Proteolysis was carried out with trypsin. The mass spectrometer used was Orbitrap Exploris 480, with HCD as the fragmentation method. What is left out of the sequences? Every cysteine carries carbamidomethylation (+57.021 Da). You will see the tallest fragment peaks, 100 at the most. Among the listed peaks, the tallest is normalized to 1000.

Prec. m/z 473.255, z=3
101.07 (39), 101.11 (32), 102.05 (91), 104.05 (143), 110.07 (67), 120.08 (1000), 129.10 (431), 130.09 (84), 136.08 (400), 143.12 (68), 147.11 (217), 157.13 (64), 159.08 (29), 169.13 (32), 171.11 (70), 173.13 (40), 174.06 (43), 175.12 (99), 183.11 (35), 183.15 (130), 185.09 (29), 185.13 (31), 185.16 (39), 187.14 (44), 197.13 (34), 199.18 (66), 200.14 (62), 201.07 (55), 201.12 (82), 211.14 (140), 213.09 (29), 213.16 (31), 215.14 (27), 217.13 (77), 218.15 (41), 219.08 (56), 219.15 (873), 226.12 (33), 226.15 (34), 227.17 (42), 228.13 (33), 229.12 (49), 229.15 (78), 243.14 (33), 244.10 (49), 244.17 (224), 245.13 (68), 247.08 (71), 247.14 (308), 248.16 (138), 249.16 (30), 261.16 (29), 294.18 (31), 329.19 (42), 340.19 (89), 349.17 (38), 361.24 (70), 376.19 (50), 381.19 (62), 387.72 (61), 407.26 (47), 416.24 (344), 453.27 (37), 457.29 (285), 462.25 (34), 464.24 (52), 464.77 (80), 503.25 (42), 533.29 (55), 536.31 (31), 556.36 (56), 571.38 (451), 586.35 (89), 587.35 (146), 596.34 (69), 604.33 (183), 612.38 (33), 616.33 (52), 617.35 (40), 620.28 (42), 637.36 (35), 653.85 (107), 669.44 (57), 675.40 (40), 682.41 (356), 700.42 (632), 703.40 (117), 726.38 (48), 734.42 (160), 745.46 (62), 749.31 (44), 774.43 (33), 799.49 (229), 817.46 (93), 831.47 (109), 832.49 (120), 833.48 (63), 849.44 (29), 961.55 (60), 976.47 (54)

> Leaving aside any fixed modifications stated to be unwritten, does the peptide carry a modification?
No reportable modification.

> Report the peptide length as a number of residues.
It contains 12 residues.

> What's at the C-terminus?
That is lysine (K).

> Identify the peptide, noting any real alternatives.
  MDPLEYLVPGRK, probability 0.99

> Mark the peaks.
{"101.11": "immonium K", "102.05": "immonium E", "104.05": "immonium M", "129.10": "y1-H2O+", "130.09": "y1-NH3+", "136.08": "immonium Y", "147.11": "y1+", "219.08": "a2+", "229.15": "y4++", "247.08": "b2+", "457.29": "y4+", "556.36": "y5+", "586.35": "y10++", "669.44": "y6+", "749.31": "b6+", "832.49": "y7+", "961.55": "y8+"}
Probably mixed in: FVEPLITK (2+), giving b2+ 247.14, y2+ 248.16, y3+ 361.24, b3+ 376.19, y5+ 571.38, y6+ 700.42, y7+ 799.49